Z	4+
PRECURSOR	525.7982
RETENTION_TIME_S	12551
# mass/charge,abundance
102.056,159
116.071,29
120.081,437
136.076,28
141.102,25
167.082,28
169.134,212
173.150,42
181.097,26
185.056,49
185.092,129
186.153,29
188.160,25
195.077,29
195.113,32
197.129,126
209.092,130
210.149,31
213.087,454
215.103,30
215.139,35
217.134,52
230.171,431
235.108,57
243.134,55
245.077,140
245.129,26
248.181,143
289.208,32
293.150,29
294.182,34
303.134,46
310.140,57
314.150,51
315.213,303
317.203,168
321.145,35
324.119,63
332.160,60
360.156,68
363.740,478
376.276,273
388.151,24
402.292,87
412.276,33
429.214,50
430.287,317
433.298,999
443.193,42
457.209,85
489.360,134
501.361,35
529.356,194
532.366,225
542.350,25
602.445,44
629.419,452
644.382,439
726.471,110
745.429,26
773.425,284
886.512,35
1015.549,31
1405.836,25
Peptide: (+229.16)-SIVDELEPDFPPVGK(+229.16)
How sure: near certain
Could also be: nothing close
Molecular formula: C91[13C]8H156N18[15N]2O29; Precursor mass error: +3.8 ppm; Residues whose order the peaks leave open: P8-F10
Peak identities: 433.298: y2+; 363.740: y5++; 213.087: int(PD); 629.419: y4+; 644.382: b4+; 120.081: Imm-F; 230.171: intact tag; 430.287: b2+; 315.213: y4++; 773.425: b5+; 376.276: y1+; 532.366: y3+; 169.134: int(PV-CO); 529.356: b3+; 317.203: b1+; 102.056: Imm-E; 245.077: int(DE); 185.092: int(PD-CO); 197.129: int(PV); 726.471: y5+; 402.292: a2+; 457.209: int(PDFP); 360.156: int(PDF); 243.134: int(EL); 217.134: int(FP-CO); 886.512: b6+; 215.139: int(EL-CO); 501.361: a3+; 294.182: int(PPV); 412.276: b2-H2O+; 195.113: int(PP); 289.208: a1+; 1015.549: b7+; 215.103: int(VD); 245.129: int(FP); 745.429: a5+

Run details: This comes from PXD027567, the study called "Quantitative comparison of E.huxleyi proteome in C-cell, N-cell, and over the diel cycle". The material is from Emiliania huxleyi. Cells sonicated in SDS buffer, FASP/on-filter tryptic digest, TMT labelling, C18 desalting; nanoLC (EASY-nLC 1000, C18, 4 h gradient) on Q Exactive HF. Cleaved with trypsin. Mass spectrometer Q Exactive HF, fragmentation HCD.